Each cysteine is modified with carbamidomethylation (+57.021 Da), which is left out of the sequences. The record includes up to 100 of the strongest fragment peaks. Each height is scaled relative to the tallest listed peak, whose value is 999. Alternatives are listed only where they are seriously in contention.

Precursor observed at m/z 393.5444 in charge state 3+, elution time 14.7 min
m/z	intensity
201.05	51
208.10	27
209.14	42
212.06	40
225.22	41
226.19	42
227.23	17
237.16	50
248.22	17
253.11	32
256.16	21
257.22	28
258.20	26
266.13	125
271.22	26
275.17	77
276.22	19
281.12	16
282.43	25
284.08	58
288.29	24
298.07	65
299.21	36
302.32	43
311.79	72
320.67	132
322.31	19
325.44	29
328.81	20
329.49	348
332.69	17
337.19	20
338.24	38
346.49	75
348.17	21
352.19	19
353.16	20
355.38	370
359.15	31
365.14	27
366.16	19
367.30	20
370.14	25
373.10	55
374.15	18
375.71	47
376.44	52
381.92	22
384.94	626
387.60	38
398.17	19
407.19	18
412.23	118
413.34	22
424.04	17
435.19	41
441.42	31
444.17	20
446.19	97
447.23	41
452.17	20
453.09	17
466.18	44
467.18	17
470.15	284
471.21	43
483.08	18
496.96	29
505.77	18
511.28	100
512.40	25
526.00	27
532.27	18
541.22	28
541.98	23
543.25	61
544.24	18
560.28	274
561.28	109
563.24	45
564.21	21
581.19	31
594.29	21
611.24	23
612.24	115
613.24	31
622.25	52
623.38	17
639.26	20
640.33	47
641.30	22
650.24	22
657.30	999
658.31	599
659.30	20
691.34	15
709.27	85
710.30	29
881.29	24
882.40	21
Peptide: PAEGDPTVHKK
P(correct): 0.99
Alternatives: none
Cleavages seen: 7 of 10; Taxon: Bacillus subtilis; Measured neutral mass: 1177.611 Da
Identified fragments:
y6++	355.38
b5	470.15
y3	412.23
y5	612.24
y4	511.28
y6	709.27
y2	275.17
b3	298.07
b5 M+1	471.21
y5 M+1	613.24
y6 M+1	710.30
y10++	541.22
y4 M+1	512.40
y3 M+1	413.34

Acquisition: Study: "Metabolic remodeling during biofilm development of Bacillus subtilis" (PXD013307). Organism: Bacillus subtilis subsp. subtilis NCIB 3610 = ATCC 6051 = DSM 10. Conditions of this sample: strain: NCIB 3610; material: pellicle biofilm cells; time: 32 h. enzyme=trypsin. Fragmentation type: HCD. Fragment tolerance: 0.5 m/z.